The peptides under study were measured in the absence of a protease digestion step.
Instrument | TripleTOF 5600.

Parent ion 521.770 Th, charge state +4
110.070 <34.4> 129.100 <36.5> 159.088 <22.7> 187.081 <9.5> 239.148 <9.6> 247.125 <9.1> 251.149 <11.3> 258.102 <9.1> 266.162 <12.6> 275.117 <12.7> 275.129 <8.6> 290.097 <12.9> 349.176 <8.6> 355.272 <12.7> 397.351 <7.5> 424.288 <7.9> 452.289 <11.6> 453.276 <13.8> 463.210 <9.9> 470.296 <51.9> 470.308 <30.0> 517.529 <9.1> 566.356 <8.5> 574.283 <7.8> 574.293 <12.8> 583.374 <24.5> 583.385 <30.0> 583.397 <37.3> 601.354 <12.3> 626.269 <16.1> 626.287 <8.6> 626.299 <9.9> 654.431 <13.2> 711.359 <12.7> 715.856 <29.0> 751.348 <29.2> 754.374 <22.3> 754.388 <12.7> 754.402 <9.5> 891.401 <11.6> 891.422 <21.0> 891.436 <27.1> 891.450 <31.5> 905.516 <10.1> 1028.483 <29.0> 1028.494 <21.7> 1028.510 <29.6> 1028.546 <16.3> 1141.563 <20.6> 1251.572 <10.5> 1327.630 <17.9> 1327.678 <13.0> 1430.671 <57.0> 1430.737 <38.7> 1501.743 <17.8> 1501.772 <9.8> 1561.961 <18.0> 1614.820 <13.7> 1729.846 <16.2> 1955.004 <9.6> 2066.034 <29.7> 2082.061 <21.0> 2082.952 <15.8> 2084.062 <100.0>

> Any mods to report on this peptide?
No, nothing to report.

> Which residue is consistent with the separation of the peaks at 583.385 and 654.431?
With a residue mass of 71.037, alanine (A) matches the gap of 71.046.

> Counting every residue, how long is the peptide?
The peptide is 17 residues long.

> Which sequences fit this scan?
  KLLDIACWIHHKYNSDK, 0.90

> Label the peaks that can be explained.
immonium H (110.070) | y1-H2O (129.100) | y3 (349.176) | b3 (355.272) | b4-H2O (452.289) | b4-NH3 (453.276) | y4 (463.210) | b4 (470.296) | prec-NH3 4+ (517.529) | b5-NH3 (566.356) | WIHH internal (574.293) | b5 (583.385) | y5 (626.287) | b6 (654.431) | y11 2+ (715.856) | y12 2+ (751.348) | y6 (754.374) | y7 (891.436) | y8 (1028.494) | y9 (1141.563) | y10 (1327.678) | y11 (1430.671) | y12 (1501.743) | y13 (1614.820) | y14 (1729.846) | prec (2084.062)

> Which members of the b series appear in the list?
b3, b4, b5 and b6.

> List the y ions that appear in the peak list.
y3, y4, y5, y6, y7, y8, y9, y10, y11, y12, y13 and y14.

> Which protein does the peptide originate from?
Cathepsin D (CTSD, P07339), residues 111 to 127.